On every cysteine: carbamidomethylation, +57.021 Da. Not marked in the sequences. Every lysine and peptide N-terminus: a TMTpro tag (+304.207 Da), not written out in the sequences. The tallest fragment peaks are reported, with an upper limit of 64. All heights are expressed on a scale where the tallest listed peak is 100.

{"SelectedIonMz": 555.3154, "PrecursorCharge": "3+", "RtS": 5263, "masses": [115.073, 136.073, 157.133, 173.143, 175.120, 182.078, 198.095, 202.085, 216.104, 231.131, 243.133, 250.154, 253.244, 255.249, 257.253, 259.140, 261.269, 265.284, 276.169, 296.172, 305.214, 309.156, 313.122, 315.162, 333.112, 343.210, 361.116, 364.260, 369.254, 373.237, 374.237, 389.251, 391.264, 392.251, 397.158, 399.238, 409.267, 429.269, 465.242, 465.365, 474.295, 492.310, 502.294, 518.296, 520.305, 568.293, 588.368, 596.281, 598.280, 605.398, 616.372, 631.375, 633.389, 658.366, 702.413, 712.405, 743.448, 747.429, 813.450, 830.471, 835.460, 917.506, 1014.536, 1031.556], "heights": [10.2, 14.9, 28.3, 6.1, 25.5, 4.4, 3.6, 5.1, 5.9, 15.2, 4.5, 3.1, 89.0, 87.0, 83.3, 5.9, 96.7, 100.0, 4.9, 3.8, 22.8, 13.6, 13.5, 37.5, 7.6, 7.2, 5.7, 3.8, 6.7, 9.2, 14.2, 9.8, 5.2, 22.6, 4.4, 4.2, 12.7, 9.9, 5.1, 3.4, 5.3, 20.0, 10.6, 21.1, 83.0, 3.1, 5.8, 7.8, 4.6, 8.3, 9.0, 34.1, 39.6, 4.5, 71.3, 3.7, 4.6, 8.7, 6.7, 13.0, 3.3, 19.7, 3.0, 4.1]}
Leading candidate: SQLNSQALEITR
Probability: 99%
Modified residues: only the fixed ones; Molecular formula: C64[13C]7H123N19[15N]2O24; Intensity explained: 37%; Order not shown by the fragments: none
Identified fragments: {"175.120": "y1", "259.140": "y2-NH3", "276.169": "y2", "305.214": "cleaved tag", "389.251": "y3", "392.251": "b1", "492.310": "a2", "502.294": "b2-H2O", "518.296": "y4", "520.305": "b2", "605.398": "a3", "616.372": "b3-NH3", "631.375": "y5", "633.389": "b3", "702.413": "y6", "747.429": "b4", "813.450": "y7-NH3", "830.471": "y7", "917.506": "y8", "1014.536": "y9-NH3", "1031.556": "y9"}

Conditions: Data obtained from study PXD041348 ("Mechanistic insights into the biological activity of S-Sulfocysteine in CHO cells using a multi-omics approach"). The sample originates from Cricetulus griseus. For digestion, trypsin was used. These spectra were measured on timsTOF Pro.